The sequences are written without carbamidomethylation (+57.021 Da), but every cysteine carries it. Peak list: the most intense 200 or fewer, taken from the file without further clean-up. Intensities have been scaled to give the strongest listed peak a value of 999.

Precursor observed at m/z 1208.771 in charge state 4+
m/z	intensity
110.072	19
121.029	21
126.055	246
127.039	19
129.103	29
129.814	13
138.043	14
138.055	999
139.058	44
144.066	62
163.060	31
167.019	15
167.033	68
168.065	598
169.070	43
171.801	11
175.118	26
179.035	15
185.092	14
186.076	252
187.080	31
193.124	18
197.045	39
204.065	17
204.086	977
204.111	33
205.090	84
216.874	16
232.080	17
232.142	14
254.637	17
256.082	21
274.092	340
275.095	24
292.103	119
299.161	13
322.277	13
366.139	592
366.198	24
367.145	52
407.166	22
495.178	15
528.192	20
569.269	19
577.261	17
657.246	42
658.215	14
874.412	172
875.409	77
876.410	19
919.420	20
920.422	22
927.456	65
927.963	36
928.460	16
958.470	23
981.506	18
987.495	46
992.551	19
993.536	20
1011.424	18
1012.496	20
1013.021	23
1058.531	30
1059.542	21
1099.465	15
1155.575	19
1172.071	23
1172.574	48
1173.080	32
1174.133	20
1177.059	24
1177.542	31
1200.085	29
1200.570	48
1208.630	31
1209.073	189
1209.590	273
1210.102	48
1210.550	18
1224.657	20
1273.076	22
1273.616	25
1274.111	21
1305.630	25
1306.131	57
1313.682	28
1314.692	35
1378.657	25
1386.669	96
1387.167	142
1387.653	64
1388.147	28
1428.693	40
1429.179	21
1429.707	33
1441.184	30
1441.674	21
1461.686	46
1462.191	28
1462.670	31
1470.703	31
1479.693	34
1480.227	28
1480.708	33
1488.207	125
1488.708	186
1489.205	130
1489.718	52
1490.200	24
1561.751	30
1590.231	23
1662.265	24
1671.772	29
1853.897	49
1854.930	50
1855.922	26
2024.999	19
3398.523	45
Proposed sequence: NISDGFDGIPDNVDAALALPAHSYSGR carrying about 2060 Da of N-glycan of unsettled composition [90%]
Annotated peaks:
ion	m/z
oxonium HexNAc fragment	138.055
oxonium HexNAc	204.086
oxonium HexNAc-2H2O	168.065
oxonium HexHexNAc	366.139
oxonium NeuAc-H2O	274.092
oxonium HexNAc-H2O	186.076
Y1++ iso1	1488.708
y(8)+	874.412
Y0++ iso1	1387.167
Y1++ iso2	1489.205
Y1++	1488.207
oxonium NeuAc	292.103
Y0++	1386.669
oxonium HexNAc iso1	205.090
y(8)+ iso1	875.409
y(18)++	927.456
oxonium HexNAc fragment	144.066
oxonium HexHexNAc iso1	367.145
Y1++ iso3	1489.718
y(18)+	1853.897
y(23)++ iso1	1172.574
y(9)+	987.495
oxonium HexNAc fragment iso1	139.058
oxonium HexNAc-2H2O iso1	169.070
oxonium HexHexNAcNeuAc	657.246
y(18)++ iso1	927.963
y(13)+ iso1	1314.692
y(23)++ iso2	1173.080
oxonium HexNAc-H2O iso1	187.080
y(10)+	1058.531
y(13)+	1313.682
y(1)+	175.118
oxonium NeuAc-H2O iso1	275.095
y(23)++	1172.071
y(25)++	1273.076
b(9)+ iso1	920.422
y(10)+ iso1	1059.542
y(20)++	1012.496
oxonium Hex2HexNAc	528.192
b(9)+	919.420
y(12)-H2O+	1224.657
y(8)+ iso2	876.410
imm H	110.072
y(5)+	569.269
y(18)++ iso2	928.460
y(2)+	232.142

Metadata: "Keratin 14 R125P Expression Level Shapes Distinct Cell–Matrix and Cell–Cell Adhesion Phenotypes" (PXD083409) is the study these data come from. Organism(s): Homo sapiens. Sample details: material: integrin adhesion complexes from keratinocytes; time: 72 h culture; extract: DTBP-crosslinked integrin adhesion complex isolation, in-gel trypsin digestion. The protease used was trypsin. Mass spectrometer used: Q Exactive HF.